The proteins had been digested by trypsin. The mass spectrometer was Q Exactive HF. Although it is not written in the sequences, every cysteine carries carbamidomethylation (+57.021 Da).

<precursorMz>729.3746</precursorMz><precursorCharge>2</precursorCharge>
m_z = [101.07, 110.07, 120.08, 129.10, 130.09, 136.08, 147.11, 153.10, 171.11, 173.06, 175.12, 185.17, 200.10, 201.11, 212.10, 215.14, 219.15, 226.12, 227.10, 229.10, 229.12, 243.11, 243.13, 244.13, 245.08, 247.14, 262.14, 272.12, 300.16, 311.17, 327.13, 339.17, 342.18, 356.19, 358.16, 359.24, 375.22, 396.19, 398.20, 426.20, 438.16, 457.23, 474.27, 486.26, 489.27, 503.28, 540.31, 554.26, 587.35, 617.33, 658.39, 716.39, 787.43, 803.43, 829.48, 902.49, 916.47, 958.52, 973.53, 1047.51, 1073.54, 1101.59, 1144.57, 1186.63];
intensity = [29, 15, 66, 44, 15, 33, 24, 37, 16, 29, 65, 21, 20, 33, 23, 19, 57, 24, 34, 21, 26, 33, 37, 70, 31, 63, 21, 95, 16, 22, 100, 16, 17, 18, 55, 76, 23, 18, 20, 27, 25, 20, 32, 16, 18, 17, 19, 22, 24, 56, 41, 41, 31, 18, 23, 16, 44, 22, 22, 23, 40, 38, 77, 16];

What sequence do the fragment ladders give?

The neutral mass is 1456.735 Da for the 2+ precursor at m/z 729.3746.

Reading the y ions from the C-terminus, with water plus a proton (19.018) as the start:
y1 147.11: +128.09 = K
y2 262.14: +115.03 = D
y3 375.22: +113.08 = L/I
y4 503.28: +128.06 = Q
y5 617.33: +114.05 = N
y6 716.39: +99.06 = V
y7 829.48: +113.09 = L/I
y8 958.52: +129.04 = E
y9 1073.54: +115.02 = D
y10 1186.63: +113.09 = L/I
Mass difference, last y ion to MH+: 271.11 = maybe D + R; order not shown

b series, N-terminal end first, starting from the mass of a proton (1.007):
b2 173.06: +172.05 = maybe D + G; order not shown
b3 272.12: +99.06 = V

Partial sequence: <gap 172.05>VLDELVNQLDK. L = Leu or Ile.

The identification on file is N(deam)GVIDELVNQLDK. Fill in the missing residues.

172.05: N(deam)G, 172.048 by calculation
The peptide's calculated mass is 1456.741 Da.

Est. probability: 98%
Labelled peaks: 272.12: b3 | 244.13: a3 | 617.33: y5 | 358.16: int(IDE) | 129.10: y1-H2O | 716.39: y6 | 1073.54: y9 | 173.06: b2 | 101.07: imm. Q | 147.11: y1 | 375.22: y3 | 829.48: y7 | 958.52: y8 | 262.14: y2 | 457.23: int(VIDE) | 356.19: int(NQL) | 342.18: int(VNQ) | 503.28: y4 | 486.26: y4-NH3 | 1186.63: y10 | 130.09: y1-NH3